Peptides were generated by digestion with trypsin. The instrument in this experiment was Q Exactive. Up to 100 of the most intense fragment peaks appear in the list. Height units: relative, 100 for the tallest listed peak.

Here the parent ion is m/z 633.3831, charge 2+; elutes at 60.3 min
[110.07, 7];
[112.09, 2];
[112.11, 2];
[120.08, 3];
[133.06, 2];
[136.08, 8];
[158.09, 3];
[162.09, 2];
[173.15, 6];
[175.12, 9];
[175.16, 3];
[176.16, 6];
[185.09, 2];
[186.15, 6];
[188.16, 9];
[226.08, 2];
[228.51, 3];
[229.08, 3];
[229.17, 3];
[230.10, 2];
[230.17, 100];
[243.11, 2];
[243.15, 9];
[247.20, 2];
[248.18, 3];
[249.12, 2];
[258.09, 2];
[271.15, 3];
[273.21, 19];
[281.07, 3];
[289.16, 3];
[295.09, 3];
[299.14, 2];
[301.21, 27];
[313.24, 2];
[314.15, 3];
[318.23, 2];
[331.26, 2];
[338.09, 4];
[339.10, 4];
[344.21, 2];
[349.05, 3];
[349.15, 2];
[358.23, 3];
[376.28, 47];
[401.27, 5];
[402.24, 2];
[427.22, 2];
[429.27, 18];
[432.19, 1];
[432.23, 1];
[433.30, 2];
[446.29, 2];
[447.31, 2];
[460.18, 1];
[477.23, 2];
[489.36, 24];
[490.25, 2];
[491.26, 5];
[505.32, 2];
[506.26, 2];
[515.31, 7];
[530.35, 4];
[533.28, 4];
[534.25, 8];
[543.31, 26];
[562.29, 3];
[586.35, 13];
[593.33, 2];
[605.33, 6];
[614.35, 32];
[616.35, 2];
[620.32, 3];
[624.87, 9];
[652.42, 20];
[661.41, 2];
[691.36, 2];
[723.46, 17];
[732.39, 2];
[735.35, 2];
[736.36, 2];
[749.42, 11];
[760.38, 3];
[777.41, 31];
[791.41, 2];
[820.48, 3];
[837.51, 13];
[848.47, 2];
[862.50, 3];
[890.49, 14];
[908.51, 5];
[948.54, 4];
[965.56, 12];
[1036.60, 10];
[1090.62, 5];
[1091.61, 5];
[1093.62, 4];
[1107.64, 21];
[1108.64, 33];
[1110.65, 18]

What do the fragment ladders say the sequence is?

The precursor's neutral mass is 1264.752 Da, given m/z 633.3831 and charge 2+.

y series (read from the C-terminus; start 19.018, water plus a proton):
y1 376.28: +357.26 = K(+229.16)
y2 489.36: +113.08 = L/I
y3 652.42: +163.06 = Y
y4 723.46: +71.04 = A
y5 837.51: +114.05 = N
y6 965.56: +128.05 = Q
Last y ion to MH+: 300.20 = A with the terminal +229.16

From the N-terminus, the b series, with one proton (1.007) as its origin:
b1 301.21: +300.20 = A with the terminal +229.16
b2 429.27: +128.06 = Q
b3 543.31: +114.04 = N
b4 614.35: +71.04 = A
b5 777.41: +163.06 = Y
b6 890.49: +113.08 = L/I
Mass difference, last b ion to MH+ minus H2O: 357.26 = K(+229.16)

The sequence assigned to this spectrum is (tmt)-AQNAYLK(tmt), and its computed mass is 1264.755 Da. The ladders do not distinguish L from I.

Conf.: 0.99
Labelled peaks: 376.28 y1 | 489.36 y2 | 652.42 y3 | 723.46 y4 | 837.51 y5 | 965.56 y6 | 301.21 b1 | 429.27 b2 | 543.31 b3 | 614.35 b4 | 777.41 b5 | 890.49 b6 | 820.48 y5-NH3 | 948.54 y6-NH3 | 760.38 b5-NH3 | 273.21 a1 | 401.27 a2 | 515.31 a3 | 586.35 a4 | 749.42 a5 | 862.50 a6 | 624.87 prec-NH3++ | 243.11 QN internal | 314.15 QNA internal | 349.15 NAY internal | 136.08 imm Y | 230.17 tag ion